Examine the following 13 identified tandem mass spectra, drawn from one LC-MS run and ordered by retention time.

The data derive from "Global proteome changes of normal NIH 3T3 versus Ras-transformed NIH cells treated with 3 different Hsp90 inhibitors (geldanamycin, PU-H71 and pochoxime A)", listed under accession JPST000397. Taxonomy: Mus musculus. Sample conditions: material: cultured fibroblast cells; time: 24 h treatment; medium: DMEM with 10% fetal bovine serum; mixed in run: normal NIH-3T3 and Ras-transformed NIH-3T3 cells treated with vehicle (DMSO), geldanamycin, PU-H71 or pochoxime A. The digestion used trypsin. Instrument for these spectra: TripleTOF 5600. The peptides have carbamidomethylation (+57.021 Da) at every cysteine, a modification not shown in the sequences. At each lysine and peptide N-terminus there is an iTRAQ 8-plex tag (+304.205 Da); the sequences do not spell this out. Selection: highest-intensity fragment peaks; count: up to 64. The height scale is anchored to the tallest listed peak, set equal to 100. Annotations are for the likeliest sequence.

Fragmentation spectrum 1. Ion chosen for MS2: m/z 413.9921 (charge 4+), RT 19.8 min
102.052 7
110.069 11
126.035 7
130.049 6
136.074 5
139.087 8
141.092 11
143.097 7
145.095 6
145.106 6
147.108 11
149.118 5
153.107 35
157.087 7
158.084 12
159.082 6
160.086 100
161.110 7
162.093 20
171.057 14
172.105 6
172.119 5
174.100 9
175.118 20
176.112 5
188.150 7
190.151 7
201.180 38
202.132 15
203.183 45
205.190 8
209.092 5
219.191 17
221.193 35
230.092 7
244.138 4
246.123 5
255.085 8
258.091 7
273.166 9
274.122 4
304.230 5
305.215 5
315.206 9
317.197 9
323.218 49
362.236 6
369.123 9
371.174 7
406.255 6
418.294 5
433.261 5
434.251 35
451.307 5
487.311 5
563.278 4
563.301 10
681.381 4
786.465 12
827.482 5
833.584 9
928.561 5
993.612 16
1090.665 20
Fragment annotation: y(1) +R 175.12 | y(4) +LLK 833.58 | y(5) +C 993.61 | y(6) +P 1090.67 | b(1) +E 434.25 | b(2) +E 563.30 | a(1) 406.26
Interpretation: EEPCLLKR (0.90)
Error: -8.9 ppm
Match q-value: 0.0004

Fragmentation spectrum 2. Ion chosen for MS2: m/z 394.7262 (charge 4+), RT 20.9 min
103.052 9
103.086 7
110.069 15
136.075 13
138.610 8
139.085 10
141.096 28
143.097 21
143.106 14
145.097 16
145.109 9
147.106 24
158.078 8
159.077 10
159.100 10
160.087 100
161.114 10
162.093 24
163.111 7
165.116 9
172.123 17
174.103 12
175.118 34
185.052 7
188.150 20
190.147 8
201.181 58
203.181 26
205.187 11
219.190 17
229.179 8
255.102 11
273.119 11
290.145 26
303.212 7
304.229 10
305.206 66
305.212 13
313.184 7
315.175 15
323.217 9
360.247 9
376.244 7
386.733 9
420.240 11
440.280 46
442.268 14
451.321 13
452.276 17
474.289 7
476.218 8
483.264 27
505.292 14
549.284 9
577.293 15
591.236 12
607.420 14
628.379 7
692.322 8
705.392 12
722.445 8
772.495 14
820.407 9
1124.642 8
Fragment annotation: y(1) +K 451.32 | y(2) +R 607.42 | y(3) +D 722.45 | y(6)²⁺ +SSL 505.29 | y(7) +D 1124.64 | b(1) +F 452.28 | tag ion 305.21
Interpretation: FDSSLDRK (0.90)
Error: -7.7 ppm
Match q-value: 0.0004

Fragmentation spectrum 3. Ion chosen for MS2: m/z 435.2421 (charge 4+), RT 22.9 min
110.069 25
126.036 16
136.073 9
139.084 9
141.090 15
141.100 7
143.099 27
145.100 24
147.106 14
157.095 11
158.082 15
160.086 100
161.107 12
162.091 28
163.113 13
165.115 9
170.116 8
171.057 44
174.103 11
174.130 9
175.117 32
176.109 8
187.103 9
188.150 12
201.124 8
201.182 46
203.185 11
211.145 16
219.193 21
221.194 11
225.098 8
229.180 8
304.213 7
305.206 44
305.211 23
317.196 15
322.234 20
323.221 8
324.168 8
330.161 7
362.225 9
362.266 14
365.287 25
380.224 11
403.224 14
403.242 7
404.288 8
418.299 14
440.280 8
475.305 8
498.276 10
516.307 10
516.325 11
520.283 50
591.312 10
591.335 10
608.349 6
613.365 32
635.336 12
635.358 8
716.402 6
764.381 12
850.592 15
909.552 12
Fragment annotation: y(1) +R 175.12 | y(4) +SHV 498.28 | y(5) +H 635.34 | y(6) +E 764.38 | b(1) +L 418.30 | H immonium 110.07 | tag ion 305.21
Interpretation: LGATIDVEHSHVR (0.90)
Error: -4.8 ppm
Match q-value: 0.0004

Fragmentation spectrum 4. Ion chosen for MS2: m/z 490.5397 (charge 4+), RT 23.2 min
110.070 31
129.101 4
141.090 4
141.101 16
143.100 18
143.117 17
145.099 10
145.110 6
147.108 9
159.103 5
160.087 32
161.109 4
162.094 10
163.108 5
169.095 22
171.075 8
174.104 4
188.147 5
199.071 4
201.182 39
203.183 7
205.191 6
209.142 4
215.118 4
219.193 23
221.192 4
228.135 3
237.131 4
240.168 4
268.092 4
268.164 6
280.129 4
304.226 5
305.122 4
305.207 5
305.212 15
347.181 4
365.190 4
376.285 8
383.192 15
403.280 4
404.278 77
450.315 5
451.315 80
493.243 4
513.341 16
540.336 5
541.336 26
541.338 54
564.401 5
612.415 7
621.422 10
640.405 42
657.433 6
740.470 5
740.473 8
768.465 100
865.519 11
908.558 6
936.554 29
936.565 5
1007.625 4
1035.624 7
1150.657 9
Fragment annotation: y(1) +K 451.32 | y(2) +I 564.40 | y(3) +G 621.42 | b(1) +V 404.28 | b(2) +H 541.34 | b(3) +V 640.41 | b(4) +Q 768.47 | b(5) +P 865.52 | b(6) +A 936.55 | b(7) +V 1035.62 | b(8) +D 1150.66 | a(1) 376.29 | a(2) 513.34 | a(3) 612.42 | a(4) 740.47 | a(6) 908.56 | a(7) 1007.63 | int. PA-CO 141.10 | int. PA 169.10 | int. VQ 228.14 | int. PAV 268.16 | int. HVQ 365.19 | int. PAVD 383.19 | H immonium 110.07 | tag ion 305.21
Interpretation: VHVQPAVDTSGIK (0.99)
Error: -5.8 ppm
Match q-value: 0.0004

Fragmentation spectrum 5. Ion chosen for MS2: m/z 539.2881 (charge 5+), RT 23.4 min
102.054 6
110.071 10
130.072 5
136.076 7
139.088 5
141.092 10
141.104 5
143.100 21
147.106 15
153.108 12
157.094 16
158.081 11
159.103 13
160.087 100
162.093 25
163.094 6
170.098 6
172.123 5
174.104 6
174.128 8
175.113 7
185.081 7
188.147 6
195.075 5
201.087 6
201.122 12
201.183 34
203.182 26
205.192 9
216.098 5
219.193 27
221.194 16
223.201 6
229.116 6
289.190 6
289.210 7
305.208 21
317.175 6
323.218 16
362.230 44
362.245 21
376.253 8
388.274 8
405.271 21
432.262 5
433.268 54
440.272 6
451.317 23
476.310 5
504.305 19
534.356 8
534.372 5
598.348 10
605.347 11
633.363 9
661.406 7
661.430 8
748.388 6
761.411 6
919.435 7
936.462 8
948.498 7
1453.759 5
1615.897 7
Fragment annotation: y(1) +K 451.32 | y(2) +M[+15.9949] 598.35 | b(1) +G 362.23 | b(2) +A 433.27 | b(3) +A 504.31 | b(5) +ED 748.39 | y(2)-CH4SO 534.36 | a(2) 405.27 | a(3) 476.31 | E immonium 102.05 | tag ion 305.21
Interpretation: GAAEDGDKLDIGNTEM[+15.9949]K (0.90)
Error: -4.2 ppm
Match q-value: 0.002

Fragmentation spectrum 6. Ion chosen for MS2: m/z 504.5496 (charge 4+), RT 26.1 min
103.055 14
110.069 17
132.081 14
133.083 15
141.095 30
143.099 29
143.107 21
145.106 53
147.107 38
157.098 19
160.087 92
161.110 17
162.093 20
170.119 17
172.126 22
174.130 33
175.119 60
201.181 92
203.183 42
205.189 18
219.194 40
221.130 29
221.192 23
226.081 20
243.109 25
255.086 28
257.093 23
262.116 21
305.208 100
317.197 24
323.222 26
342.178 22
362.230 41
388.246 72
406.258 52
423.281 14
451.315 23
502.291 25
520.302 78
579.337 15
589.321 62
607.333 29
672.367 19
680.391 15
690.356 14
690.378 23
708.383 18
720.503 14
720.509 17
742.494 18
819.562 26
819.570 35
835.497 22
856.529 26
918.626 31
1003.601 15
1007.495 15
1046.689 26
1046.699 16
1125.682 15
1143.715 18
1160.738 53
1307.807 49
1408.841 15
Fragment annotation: y(1) +R 175.12 | y(3) +LK 720.50 | y(4) +V 819.57 | y(5) +V 918.63 | y(6) +Q 1046.70 | y(7) +N 1160.74 | y(8) +F 1307.81 | y(9) +T 1408.84 | b(1) +T 406.26 | b(2) +N 520.30 | b(3) +S 607.33 | b(4) +T 708.38 | y(5)-NH3²⁺ 451.32 | y(7)-NH3 1143.72 | b(2)-H2O 502.29 | b(3)-H2O 589.32 | b(4)-H2O 690.38 | a(3) 579.34 | a(4) 680.39 | int. NQV 342.18
Interpretation: TNSTFNQVVLKR (0.99)
Error: -4.6 ppm
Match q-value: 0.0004

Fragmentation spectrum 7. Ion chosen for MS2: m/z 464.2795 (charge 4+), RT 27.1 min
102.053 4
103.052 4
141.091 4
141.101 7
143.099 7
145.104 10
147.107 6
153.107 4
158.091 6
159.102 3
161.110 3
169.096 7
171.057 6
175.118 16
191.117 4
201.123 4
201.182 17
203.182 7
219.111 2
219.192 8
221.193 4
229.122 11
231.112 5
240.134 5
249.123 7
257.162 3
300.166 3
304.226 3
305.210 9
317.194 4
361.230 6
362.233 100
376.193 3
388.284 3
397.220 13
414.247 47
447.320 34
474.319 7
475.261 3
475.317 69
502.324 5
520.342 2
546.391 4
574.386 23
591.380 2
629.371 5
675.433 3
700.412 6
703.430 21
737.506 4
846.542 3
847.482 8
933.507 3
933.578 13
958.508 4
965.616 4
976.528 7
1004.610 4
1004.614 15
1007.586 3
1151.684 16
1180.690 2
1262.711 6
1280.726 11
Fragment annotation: y(1) +R 175.12 | y(3) +AA 317.19 | y(3)²⁺ 159.10 | y(4) +P 414.25 | y(5) +K 846.54 | y(6) +S 933.58 | y(7) +A 1004.61 | y(8) +F 1151.68 | y(9) +E 1280.73 | b(1) +G 362.23 | b(2) +I 475.32 | b(3) +V 574.39 | b(4) +E 703.43 | y(1)-NH3 158.09 | y(3)-NH3 300.17 | y(4)-NH3 397.22 | y(9)-H2O 1262.71 | a(2) 447.32 | a(3) 546.39 | a(4) 675.43 | int. PA-CO 141.10 | int. PA 169.10 | int. FA-CO 191.12 | int. FA 219.11 | int. PAA 240.13 | int. SK 520.34 | int. ASK 591.38 | E immonium 102.05 | tag ion 305.21
Interpretation: GIVEFASKPAAR (0.99)
Error: -5.1 ppm
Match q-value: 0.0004

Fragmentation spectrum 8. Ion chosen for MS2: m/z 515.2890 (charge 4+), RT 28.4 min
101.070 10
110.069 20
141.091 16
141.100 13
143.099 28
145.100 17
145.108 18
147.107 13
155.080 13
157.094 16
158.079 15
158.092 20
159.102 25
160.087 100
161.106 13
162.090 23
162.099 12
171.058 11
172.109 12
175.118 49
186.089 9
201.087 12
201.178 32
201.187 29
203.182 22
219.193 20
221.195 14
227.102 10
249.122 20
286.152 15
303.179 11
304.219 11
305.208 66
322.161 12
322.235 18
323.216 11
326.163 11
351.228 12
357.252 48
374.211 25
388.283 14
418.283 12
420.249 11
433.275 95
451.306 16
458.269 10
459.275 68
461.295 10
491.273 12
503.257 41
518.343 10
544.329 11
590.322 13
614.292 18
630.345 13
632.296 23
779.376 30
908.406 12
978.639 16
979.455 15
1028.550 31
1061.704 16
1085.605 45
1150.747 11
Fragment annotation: y(1) +R 175.12 | y(2) +Q 303.18 | y(3) +A 374.21 | y(4) +E 503.26 | y(5) +E 632.30 | y(6) +F 779.38 | y(7) +E 908.41 | y(8) +A 979.46 | b(1) +Q 433.28 | b(3) +KL 978.64 | b(5) +TA 1150.75 | y(1)-NH3 158.09 | y(2)-NH3 286.15 | y(5)-H2O 614.29 | b(4)-H2O 1061.70 | Q immonium 101.07
Interpretation: QKLTAEFEEAQR (0.99)
Error: -4.7 ppm
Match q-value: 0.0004

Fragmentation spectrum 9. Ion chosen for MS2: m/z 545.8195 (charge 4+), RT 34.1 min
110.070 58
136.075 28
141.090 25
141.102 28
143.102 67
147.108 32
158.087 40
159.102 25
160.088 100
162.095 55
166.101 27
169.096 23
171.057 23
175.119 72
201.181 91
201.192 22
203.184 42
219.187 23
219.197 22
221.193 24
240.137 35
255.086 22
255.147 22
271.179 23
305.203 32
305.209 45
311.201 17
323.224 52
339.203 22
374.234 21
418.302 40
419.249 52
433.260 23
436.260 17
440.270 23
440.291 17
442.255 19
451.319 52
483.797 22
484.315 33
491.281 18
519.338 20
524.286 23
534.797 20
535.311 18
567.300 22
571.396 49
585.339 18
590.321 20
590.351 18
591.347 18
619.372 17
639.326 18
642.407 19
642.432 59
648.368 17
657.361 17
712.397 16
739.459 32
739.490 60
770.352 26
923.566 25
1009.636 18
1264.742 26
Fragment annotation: y(1) +R 175.12 | y(5) 571.40 | y(6) +A 642.43 | y(7) +P 739.49 | b(3)²⁺ +NKD 483.80 | y(2)-NH3 271.18 | b(8)-H2O²⁺ 712.40
Interpretation: NKDSGSPFPAAVILR (0.90)
Error: -3.9 ppm
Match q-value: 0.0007

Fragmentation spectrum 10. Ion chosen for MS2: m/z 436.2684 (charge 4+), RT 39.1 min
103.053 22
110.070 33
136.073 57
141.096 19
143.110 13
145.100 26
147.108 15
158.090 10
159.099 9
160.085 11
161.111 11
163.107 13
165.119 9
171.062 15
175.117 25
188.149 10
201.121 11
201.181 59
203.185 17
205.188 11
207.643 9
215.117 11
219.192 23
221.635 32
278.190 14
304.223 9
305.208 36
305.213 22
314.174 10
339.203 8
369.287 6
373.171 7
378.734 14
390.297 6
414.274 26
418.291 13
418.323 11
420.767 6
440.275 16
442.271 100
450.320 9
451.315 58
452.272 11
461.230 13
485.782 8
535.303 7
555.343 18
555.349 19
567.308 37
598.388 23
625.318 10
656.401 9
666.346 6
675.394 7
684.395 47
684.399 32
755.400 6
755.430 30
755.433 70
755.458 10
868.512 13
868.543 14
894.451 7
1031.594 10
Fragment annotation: y(1) +K 451.32 | y(2) +F 598.39 | b(1) +H 442.27 | b(1)²⁺ 221.64 | b(2) +L 555.35 | b(3) +E 684.40 | b(4) +A 755.43 | b(5) +L 868.51 | b(6) +Y 1031.59 | a(1) 414.27 | a(3) 656.40 | H immonium 110.07 | tag ion 305.21
Interpretation: HLEALYLFK (0.99)
Error: +3.3 ppm
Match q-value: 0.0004

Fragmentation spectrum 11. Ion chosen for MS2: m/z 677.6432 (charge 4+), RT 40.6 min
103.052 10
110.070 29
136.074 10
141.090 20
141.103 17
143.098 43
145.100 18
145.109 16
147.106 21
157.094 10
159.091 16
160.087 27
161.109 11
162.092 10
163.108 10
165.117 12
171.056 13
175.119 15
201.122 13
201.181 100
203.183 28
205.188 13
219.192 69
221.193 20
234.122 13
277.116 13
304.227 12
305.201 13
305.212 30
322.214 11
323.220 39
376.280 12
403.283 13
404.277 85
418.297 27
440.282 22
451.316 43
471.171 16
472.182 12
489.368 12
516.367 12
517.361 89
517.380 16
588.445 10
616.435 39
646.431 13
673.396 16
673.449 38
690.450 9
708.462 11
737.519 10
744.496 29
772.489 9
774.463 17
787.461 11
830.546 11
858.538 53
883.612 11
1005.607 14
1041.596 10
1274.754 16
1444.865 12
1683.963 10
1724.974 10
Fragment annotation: y(1) +K 451.32 | y(2) +K 883.61 | y(5) +FDE 1274.75 | y(6)²⁺ +A 673.40 | y(7) +V 1444.87 | y(8)²⁺ +E 787.46 | b(1) +V 404.28 | b(2) +L 517.36 | b(3) +V 616.44 | b(4) +G 673.45 | b(5) +A 744.50 | b(6) +N 858.54 | b(7) +F 1005.61 | a(1) 376.28 | a(2) 489.37 | a(3) 588.45 | tag ion 305.21
Interpretation: VLVGANFEEVAFDEKK (0.99)
Error: +2.8 ppm
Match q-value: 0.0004

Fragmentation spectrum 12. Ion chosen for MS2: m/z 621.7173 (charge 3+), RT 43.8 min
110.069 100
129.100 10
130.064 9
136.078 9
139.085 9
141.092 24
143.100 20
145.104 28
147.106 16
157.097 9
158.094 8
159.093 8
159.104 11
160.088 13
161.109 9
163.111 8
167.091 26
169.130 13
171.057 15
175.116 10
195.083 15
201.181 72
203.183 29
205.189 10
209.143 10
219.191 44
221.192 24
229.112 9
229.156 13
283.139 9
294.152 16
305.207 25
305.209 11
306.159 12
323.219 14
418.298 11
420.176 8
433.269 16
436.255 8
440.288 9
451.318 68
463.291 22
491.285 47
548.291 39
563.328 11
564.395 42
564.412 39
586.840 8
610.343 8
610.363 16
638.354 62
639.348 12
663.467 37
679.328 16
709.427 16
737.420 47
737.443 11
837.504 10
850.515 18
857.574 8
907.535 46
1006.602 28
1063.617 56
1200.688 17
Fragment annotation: y(1) +K 451.32 | y(2) +I 564.40 | y(3) +V 663.47 | b(1) +W 491.29 | b(2) +F 638.35 | b(3) +V 737.42 | b(4) +L 850.52 | b(5) +G 907.54 | b(6) +V 1006.60 | b(7) +G 1063.62 | b(8) +H 1200.69 | a(1) 463.29 | a(2) 610.36 | a(3) 709.43 | int. GV 157.10 | H immonium 110.07 | W immonium 159.09 | tag ion 305.21
Interpretation: WFVLGVGHVIK (0.99)
Error: -4.9 ppm
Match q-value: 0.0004

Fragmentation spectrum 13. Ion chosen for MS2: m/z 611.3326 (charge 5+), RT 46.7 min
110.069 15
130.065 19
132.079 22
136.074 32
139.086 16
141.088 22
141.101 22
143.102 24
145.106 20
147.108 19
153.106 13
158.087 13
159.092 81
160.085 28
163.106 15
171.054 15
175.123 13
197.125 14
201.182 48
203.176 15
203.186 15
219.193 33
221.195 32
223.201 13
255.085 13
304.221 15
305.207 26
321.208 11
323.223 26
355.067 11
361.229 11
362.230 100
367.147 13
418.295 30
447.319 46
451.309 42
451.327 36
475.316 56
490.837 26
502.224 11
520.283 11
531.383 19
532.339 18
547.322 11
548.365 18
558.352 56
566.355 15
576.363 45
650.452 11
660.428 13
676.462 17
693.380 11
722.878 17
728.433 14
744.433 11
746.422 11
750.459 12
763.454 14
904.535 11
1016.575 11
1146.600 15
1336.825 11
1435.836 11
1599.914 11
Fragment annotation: y(1) +K 451.33 | y(3)²⁺ +PK 490.84 | y(6) +LEN 1336.83 | y(7)²⁺ +Y 750.46 | b(1) +G 362.23 | b(2) +I 475.32 | b(3) +T 576.36 | b(3)-H2O 558.35 | b(4)-H2O 744.43 | a(2) 447.32 | a(3) 548.37 | Y immonium 136.07 | W immonium 159.09
Interpretation: GITWGEDTLM[+15.9949]EYLENPKK (0.90)
Error: -2.9 ppm
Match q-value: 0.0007